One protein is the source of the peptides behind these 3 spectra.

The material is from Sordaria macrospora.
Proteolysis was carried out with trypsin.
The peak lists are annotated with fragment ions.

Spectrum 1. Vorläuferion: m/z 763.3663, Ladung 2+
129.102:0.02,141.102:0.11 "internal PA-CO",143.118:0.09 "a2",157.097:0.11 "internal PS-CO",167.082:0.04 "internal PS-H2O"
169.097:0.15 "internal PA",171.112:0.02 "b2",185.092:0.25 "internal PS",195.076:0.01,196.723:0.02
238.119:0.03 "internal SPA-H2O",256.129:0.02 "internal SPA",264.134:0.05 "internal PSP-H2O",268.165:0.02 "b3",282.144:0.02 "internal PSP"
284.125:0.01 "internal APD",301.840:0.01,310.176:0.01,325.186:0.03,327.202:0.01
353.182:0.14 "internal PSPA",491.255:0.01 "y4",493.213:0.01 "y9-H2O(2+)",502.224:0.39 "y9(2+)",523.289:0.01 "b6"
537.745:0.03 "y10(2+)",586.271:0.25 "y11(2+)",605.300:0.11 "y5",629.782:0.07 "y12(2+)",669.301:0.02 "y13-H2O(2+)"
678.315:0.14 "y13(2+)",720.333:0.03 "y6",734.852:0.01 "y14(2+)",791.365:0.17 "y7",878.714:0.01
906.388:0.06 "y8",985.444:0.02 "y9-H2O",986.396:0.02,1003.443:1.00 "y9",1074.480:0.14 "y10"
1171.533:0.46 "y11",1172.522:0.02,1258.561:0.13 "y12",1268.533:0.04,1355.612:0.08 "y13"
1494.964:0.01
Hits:
1. GIPSPAPDADNNTTR - firm

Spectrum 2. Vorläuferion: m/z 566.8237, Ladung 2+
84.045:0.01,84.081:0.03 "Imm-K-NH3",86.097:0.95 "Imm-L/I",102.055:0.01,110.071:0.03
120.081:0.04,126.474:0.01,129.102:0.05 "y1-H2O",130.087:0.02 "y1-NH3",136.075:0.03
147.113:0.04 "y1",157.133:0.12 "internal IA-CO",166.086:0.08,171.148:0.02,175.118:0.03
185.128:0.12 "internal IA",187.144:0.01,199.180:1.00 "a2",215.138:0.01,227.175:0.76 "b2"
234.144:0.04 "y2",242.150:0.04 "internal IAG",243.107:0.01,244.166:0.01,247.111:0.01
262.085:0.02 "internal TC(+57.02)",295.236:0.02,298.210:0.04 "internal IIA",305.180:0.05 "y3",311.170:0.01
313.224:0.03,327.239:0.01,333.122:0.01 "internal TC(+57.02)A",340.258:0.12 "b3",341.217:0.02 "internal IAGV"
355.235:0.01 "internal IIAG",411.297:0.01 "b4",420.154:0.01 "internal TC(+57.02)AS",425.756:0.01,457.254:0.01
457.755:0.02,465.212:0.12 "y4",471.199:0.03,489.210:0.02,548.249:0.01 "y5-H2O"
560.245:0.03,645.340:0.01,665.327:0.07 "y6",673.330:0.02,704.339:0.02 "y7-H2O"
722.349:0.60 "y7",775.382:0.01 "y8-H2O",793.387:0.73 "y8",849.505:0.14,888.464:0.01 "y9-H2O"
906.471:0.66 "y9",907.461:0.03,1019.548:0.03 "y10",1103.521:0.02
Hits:
1. LIIAGVTC(+57.02)ASK - firm

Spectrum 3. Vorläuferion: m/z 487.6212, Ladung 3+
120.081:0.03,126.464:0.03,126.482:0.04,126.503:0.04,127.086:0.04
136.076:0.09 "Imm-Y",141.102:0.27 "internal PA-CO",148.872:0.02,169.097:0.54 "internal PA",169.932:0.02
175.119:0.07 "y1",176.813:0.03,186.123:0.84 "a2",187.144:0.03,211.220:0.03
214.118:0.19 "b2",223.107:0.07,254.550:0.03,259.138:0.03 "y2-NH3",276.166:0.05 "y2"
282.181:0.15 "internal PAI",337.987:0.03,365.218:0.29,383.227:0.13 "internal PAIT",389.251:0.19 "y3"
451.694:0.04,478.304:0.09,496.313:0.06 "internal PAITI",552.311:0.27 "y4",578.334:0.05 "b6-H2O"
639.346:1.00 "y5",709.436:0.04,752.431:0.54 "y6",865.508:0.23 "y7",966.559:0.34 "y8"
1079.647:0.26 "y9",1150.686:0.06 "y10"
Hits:
1. NVPAITILSYLTR - firm

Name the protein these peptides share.
Cyclin-domain-containing protein (SMACR_08651, A0A8S8ZGE8).

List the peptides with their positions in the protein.
GIPSPAPDADNNTTR (162-176), NVPAITILSYLTR (377-389), LIIAGVTCASK (530-540).

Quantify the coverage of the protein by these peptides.
Residues covered: 39; residues in the protein: 645; coverage: 6%.